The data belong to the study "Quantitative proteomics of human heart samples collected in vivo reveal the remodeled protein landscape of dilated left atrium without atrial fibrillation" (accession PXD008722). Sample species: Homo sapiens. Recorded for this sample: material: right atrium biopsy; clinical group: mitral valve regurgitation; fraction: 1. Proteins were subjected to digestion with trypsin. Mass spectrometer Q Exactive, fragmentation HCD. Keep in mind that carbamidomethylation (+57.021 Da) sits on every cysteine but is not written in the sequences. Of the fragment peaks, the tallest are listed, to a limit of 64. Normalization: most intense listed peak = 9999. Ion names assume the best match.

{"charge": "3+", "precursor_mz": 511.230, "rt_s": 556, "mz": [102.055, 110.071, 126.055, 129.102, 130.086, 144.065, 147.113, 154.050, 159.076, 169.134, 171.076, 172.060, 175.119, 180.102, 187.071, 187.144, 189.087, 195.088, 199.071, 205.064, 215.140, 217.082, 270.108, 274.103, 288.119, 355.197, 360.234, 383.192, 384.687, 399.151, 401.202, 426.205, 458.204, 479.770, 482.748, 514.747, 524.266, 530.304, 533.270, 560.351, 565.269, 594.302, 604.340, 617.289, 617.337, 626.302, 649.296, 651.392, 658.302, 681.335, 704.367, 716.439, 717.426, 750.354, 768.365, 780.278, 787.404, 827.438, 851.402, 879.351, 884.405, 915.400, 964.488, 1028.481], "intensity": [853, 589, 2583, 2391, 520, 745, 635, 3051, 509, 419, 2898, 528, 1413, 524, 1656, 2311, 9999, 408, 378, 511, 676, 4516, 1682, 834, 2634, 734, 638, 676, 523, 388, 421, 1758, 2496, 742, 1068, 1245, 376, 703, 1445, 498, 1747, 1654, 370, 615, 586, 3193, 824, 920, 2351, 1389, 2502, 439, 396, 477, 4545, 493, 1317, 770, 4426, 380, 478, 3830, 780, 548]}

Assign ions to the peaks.
102.055 immonium E, 159.076 internal EG-CO, 175.119 y1+, 187.071 internal EG, 187.144 internal TI-CO, 189.087 a2+, 199.071 b2-H2O+, 205.064 internal M(+15.99)G, 215.140 internal TI, 217.082 b2+, 270.108 internal GET-H2O, 274.103 b3+, 288.119 internal GET, 360.234 y3+, 384.687 y7++, 401.202 internal GETI, 426.205 y8-CH4SO++, 458.204 y8++, 482.748 y9-CH4SO++, 514.747 y9++, 530.304 y5-CH4SO+, 533.270 y10-CH4SO++, 565.269 y10++, 594.302 y5+, 617.337 y6-CH4SO+, 626.302 y12-CH4SO++, 649.296 y12-H2O++, 658.302 y12++, 681.335 y6+, 704.367 y7-CH4SO+, 750.354 y7-H2O+, 768.365 y7+, 851.402 y8-CH4SO+, 915.400 y8+, 964.488 y9-CH4SO+, 1028.481 y9+

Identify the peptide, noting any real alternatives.
SEGETIM(+15.99)SSSM(+15.99)GKR (prob. 0.99)